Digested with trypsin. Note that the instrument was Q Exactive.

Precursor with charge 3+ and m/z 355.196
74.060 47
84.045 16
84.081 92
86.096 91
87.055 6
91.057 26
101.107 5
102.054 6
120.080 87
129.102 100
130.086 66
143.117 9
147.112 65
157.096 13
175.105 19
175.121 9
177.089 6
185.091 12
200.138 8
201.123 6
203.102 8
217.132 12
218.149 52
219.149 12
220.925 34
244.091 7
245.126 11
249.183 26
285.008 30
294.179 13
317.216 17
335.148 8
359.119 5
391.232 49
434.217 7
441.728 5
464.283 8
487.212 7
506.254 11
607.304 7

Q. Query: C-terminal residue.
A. K, that is, lysine.

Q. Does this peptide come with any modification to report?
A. No, there is none to report.

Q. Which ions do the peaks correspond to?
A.
y1++ 74.060
imm(E-H2O) 84.045
imm(K-NH3) 84.081
imm(L/I) 86.096
imm(N) 87.055
imm(K) 101.107
imm(E) 102.054
imm(F) 120.080
y1-H2O 129.102
y1-NH3 130.086
y1 147.112
y2-H2O 200.138
y2-NH3 201.123
y2 218.149
internal-NE 244.091
y3 317.216
internal-NED 359.119
y4 464.283
internal-KNED 487.212

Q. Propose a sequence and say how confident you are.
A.
- LKNEDFVAK (confidence 0.99)

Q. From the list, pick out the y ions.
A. y1, y2, y3 and y4.

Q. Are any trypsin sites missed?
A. Number missed: 1, directly after K2.

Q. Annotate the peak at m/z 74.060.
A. The identity of the m/z 74.060 peak is y1++: the last residue (K), charge 2+.

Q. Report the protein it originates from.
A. Valine--tRNA ligase (valS, A0A0K2GDE5), residues 869 to 877.